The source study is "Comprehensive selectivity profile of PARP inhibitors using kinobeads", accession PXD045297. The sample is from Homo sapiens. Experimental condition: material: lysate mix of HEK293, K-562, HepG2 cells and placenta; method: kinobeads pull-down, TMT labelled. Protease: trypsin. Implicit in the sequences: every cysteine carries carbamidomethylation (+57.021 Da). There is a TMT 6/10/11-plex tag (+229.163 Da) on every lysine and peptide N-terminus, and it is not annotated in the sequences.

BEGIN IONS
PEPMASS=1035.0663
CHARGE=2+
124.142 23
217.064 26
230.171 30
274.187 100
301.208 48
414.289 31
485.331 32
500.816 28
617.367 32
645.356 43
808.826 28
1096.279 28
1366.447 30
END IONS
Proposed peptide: ALACPPGSLETLQLDVR (prob. 0.90)
Modified residues: only the fixed ones | Molecular formula: C87[13C]4H154N23[15N]O28S | Share of listed intensity explained: 66% | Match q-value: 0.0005 | Source protein: 17-beta-hydroxysteroid dehydrogenase type 1 (HSD17B1, P14061) | Residues: 52-68
Ions assigned: tag ion 230.171, y2+ 274.187, b1+ 301.208, b2+ 414.289, b3+ 485.331, a4+ 617.367, b4+ 645.356